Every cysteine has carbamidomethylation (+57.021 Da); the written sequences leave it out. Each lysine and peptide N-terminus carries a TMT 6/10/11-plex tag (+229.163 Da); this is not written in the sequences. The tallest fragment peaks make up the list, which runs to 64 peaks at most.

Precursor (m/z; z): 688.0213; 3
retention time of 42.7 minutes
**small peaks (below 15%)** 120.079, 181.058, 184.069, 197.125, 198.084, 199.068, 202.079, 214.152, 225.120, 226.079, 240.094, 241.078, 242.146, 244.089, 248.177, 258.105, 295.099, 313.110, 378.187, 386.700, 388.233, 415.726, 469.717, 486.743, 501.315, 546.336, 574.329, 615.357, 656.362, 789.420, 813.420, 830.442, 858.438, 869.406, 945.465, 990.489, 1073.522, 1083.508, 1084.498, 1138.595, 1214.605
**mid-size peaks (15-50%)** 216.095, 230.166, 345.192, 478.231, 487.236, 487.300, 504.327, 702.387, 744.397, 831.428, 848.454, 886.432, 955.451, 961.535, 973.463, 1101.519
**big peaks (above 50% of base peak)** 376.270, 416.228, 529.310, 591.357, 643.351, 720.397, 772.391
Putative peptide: DALNENSQLQESQK [99%]
Mods: only the fixed ones | Error: -15.7 ppm | Explained intensity: 87% | Bond coverage: 13 of 13 | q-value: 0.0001 | From protein: Melanoma inhibitory activity protein 2 (Mia2, Q91ZV0) | Location: 807-820 | Measured neutral mass: 2061.042 Da
Ion assignments: 184.069 (internal-NS-H2O) | 198.084 (internal-SQ-H2O) | 202.079 (internal-NS) | 214.152 (internal-QL-CO) | 216.095 (internal-SQ) | 226.079 (internal-NE-H2O) | 230.166 (intact tag) | 240.094 (internal-QE-H2O) | 242.146 (internal-QL) | 244.089 (internal-NE) | 258.105 (internal-QE) | 345.192 (b1) | 376.270 (y1) | 388.233 (a2) | 415.726 (y5-H2O^2+) | 416.228 (b2) | 487.300 (y2-NH3) | 501.315 (a3) | 504.327 (y2) | 529.310 (b3) | 574.329 (y3-NH3) | 591.357 (y3) | 615.357 (a4) | 643.351 (b4) | 702.387 (y4-H2O) | 720.397 (y4) | 744.397 (a5) | 772.391 (b5) | 830.442 (y5-H2O) | 831.428 (y5-NH3) | 848.454 (y5) | 858.438 (a6) | 869.406 (b6-NH3) | 886.432 (b6) | 945.465 (a7) | 955.451 (b7-H2O) | 961.535 (y6) | 973.463 (b7) | 1073.522 (a8) | 1083.508 (b8-H2O) | 1084.498 (b8-NH3) | 1101.519 (b8) | 1214.605 (b9)

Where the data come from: The sample analysed here came from Mus musculus. Peptides were produced with trypsin as the protease. The spectra come from Orbitrap Exploris 240, and fragmentation was by HCD.